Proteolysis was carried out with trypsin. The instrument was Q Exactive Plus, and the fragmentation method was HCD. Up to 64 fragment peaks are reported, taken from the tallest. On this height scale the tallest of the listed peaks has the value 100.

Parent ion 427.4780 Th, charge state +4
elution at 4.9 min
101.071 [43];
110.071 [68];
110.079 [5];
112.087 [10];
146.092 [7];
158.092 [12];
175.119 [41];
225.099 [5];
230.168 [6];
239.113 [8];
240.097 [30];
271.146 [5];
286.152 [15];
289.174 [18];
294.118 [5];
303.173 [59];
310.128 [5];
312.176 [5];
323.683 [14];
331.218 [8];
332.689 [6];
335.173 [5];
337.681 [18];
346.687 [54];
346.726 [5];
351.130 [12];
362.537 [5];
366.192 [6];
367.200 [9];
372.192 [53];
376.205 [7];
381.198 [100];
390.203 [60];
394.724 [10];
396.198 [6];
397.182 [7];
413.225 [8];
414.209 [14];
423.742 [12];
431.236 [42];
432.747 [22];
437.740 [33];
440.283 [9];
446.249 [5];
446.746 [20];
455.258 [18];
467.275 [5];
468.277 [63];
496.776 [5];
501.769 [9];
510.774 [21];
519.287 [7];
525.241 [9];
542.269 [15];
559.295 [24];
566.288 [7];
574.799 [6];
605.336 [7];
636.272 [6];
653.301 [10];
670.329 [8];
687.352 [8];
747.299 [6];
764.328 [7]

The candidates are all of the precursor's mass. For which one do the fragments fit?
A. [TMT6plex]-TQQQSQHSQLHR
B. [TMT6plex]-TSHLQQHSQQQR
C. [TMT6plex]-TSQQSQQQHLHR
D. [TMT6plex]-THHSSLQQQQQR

Option D: [TMT6plex]-THHSSLQQQQQR.

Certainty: 0.99
Assignments:
imm. Q	101.071
imm. H	110.071
imm. R-NH3	112.087
y1-NH3	158.092
y1	175.119
int HS	225.099
whole tag	230.168
y2-NH3	286.152
b1	331.218
b4-H2O^2+	337.681
b4^2+	346.687
b5-H2O^2+	381.198
b5^2+	390.203
y3-H2O	413.225
y3-NH3	414.209
y3	431.236
b6-H2O^2+	437.740
a2	440.283
b6^2+	446.746
b2	468.277
b7-H2O^2+	501.769
b7^2+	510.774
y4-NH3	542.269
y4	559.295
b8-NH3^2+	566.288
b8^2+	574.799
b3	605.336
y5-NH3	670.329
y5	687.352